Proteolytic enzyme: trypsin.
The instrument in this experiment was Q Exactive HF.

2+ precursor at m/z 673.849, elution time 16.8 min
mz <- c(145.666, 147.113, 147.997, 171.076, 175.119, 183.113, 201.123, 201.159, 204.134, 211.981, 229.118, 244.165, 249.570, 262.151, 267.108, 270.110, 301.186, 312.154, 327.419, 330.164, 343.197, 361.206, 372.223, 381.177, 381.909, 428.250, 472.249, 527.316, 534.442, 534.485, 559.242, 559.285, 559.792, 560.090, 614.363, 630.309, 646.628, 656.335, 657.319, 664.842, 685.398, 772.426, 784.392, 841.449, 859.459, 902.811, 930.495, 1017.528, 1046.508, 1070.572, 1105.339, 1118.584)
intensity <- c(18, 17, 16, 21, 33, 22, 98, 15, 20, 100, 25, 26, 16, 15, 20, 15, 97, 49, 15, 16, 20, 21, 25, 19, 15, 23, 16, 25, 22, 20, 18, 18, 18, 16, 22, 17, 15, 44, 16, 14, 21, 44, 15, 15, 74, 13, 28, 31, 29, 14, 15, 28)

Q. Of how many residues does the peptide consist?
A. 15 residues.

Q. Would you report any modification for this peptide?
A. No.

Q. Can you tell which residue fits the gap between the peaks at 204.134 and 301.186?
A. The gap is 97.052, which matches proline (P), residue mass 97.053.

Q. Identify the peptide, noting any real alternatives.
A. EVTSASSAGGKAPGK
Confidence in the match: 0.99

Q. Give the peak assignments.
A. y1 = 147.113, a2 = 201.123, y2 = 204.134, b2 = 229.118, y3 = 301.186, b3-H2O = 312.154, b3 = 330.164, y4 = 372.223, y13^2+ = 559.792, y7 = 614.363, p-H2O^2+ = 664.842, y8 = 685.398, y9 = 772.426, y10-H2O = 841.449, y10 = 859.459, y11 = 930.495, y12 = 1017.528, b12 = 1046.508, y13 = 1118.584

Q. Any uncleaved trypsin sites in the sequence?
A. It contains 1, located after K11.

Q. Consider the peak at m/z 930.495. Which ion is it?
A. Assignment for m/z 930.495: y11, i.e. the last 11 residues (ASSAGGKAPGK), charge 1+.

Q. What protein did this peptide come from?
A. DNA polymerase delta subunit 3 (Pold3, Q9EQ28), residues 215 to 229.